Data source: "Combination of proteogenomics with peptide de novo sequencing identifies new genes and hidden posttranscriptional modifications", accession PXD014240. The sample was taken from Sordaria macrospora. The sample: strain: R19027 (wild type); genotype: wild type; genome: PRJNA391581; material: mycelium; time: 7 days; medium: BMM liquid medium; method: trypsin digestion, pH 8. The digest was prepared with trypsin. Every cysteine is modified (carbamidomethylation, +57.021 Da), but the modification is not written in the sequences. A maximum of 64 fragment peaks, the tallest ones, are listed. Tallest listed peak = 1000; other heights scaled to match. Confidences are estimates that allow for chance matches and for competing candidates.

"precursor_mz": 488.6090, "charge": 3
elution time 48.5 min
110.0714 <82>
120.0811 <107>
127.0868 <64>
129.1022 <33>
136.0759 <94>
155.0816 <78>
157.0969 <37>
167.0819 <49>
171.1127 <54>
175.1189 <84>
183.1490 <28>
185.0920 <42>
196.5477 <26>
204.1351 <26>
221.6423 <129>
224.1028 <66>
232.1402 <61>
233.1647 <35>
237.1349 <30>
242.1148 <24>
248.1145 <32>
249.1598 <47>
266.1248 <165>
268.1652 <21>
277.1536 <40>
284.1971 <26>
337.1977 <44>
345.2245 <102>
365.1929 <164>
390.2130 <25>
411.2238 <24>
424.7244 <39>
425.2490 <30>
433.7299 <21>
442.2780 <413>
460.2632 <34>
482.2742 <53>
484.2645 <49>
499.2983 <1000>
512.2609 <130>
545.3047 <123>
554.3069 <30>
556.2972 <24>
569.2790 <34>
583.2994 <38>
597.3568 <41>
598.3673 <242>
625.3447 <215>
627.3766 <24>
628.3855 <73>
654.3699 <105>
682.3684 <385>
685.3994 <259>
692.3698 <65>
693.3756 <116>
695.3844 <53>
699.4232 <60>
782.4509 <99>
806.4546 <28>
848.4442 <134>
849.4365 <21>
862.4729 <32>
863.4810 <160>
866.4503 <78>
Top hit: GAHVFLGPSVGPLGR
Probability: 99%
Matched intensity: 79% | From protein: beta-glucosidase (SMACR_03085, A0A8S8ZG12) | Protein positions: 145-159 | Taxon: Sordaria macrospora | Neutral mass: 1462.805 Da | Order not shown by the fragments: G1-H3
Assigned peaks:
mz,ion
110.0714,immonium H
120.0811,immonium F
127.0868,int GP-CO
129.1022,int VG-CO
155.0816,int GP
157.0969,int VG
167.0819,int PS-H2O
171.1127,int LG
175.1189,y1
185.0920,int PS
221.6423,y4²⁺
224.1028,int GPS-H2O
232.1402,y2
237.1349,int HV
242.1148,int GPS
248.1145,b3-H2O
266.1248,b3
268.1652,int LGP
337.1977,a4
345.2245,y3
365.1929,b4
390.2130,b8²⁺
424.7244,b9-H2O²⁺
425.2490,y4-NH3
433.7299,b9²⁺
442.2780,y4
482.2742,y5-NH3
484.2645,a5
499.2983,y5
512.2609,b5
598.3673,y6
625.3447,b6
654.3699,a7
682.3684,b7
685.3994,y7
695.3844,y14-NH3²⁺
782.4509,y8
848.4442,b9-H2O
866.4503,b9